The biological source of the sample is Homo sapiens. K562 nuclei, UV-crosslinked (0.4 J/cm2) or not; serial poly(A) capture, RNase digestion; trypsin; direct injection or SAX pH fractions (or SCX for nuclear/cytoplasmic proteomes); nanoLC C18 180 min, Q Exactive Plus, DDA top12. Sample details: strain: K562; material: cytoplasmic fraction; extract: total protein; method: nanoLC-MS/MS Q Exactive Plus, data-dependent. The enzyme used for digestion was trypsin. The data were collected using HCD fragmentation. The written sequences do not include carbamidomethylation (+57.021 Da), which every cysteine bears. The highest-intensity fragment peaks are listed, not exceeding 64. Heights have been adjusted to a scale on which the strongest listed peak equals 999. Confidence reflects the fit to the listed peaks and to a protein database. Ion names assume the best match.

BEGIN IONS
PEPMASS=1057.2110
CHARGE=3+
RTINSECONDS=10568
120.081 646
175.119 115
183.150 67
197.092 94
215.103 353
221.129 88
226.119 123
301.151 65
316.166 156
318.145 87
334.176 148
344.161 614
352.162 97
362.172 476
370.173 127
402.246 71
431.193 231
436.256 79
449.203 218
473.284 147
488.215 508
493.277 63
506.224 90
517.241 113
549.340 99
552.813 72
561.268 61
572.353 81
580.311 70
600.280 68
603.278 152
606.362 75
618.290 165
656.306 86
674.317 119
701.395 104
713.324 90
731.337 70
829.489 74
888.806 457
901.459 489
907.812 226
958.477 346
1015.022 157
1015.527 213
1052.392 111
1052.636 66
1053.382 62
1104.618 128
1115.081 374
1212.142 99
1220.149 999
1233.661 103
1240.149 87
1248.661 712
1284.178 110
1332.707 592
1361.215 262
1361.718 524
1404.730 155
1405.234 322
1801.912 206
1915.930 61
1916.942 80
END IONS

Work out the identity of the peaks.
immonium F = 120.081; y1 = 175.119; b2-H2O = 197.092; b2 = 215.103; internal PQ = 226.119; a3 = 334.176; b3-H2O = 344.161; b3 = 362.172; y3 = 402.246; b4-H2O = 431.193; internal PAGPI = 436.256; b4 = 449.203; y4 = 473.284; b5-H2O = 488.215; b5 = 506.224; internal PAGPIL = 549.340; y9++ = 552.813; y5 = 572.353; b6 = 603.278; b7-H2O = 656.306; b7 = 674.317; y6 = 701.395; b8-H2O = 713.324; b8 = 731.337; y7 = 829.489; y15++ = 901.459; y16++ = 958.477; y17++ = 1015.022; y17++ iso1 = 1015.527; y9 = 1104.618; y19++ = 1115.081; y21++ = 1220.149; y10 = 1233.661; y22-NH3++ = 1240.149; y22++ = 1248.661; y23++ = 1284.178; y25++ = 1361.215; y25++ iso1 = 1361.718; y26++ = 1404.730; y26++ iso1 = 1405.234; y15 = 1801.912

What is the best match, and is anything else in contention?
(+42.01)-ATFSGPAGPILSLNPQEDVEFQKEVAQVR
Confidence: 99%

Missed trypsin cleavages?
missed=1; after K23.